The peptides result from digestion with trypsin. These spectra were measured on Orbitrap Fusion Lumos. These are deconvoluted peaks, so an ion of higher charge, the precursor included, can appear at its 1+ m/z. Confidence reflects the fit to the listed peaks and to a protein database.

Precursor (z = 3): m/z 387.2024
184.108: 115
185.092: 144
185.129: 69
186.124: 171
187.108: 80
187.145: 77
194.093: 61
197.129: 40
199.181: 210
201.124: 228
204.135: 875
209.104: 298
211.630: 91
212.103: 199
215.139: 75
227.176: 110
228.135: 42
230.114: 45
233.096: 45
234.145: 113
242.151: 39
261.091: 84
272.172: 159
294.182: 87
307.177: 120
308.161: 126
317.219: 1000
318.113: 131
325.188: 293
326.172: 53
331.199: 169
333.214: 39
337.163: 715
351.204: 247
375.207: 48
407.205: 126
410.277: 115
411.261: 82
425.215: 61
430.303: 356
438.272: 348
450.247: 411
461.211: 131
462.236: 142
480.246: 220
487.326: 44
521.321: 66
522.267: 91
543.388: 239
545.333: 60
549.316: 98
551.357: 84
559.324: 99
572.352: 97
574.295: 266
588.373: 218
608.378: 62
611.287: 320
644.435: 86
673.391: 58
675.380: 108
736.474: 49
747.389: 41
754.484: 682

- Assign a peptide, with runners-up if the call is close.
  AHQLVMEGFK
Confidence: very high
Other candidates: none

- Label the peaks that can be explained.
  - b2, 209.104
- y2, 294.182
- int(MEG), 318.113
- b3, 337.163
- y3, 351.204
- b4, 450.247
- y4-18, 462.236
- y4, 480.246
- a5, 521.321
- b5, 549.316
- y5, 611.287

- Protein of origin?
  Serine/threonine-protein phosphatase PP1-1 (SIT4, P20604), residues 237 to 246.

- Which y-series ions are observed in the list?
  y2, y3, y4 and y5.